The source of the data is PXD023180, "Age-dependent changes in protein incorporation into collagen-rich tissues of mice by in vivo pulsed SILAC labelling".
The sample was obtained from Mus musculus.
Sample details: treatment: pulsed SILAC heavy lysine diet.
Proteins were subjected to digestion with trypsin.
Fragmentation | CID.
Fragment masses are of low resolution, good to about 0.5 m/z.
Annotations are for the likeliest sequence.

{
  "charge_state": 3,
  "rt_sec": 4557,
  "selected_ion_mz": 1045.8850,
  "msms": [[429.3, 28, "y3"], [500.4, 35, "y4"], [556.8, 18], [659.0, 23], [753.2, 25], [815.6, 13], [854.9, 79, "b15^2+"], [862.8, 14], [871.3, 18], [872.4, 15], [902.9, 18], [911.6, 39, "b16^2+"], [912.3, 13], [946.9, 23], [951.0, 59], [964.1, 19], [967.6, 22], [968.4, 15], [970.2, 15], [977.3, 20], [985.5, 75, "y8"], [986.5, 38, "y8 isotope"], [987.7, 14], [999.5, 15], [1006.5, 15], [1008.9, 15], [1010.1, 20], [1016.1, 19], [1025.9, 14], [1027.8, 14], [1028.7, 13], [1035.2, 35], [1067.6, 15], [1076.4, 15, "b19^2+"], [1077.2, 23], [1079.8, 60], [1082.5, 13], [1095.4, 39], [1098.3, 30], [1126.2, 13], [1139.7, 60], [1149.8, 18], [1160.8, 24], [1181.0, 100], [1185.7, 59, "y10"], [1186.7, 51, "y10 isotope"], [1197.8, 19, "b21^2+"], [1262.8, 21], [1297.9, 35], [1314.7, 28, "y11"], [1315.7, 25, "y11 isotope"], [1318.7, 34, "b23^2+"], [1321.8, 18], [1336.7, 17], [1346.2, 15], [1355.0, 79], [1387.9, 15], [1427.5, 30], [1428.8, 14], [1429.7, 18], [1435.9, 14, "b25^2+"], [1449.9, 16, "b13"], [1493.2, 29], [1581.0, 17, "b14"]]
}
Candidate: VLDELTLSK[+6.0201]SDLEMQIESLNEELAYLK[+6.0201]
Chance of being right: 90%
Molecular formula: C125[13C]12H227N31O49S | Calculated monoisotopic mass: 3134.6347 Da | Matched intensity: 32% | Cleavages seen: 10 of 26 | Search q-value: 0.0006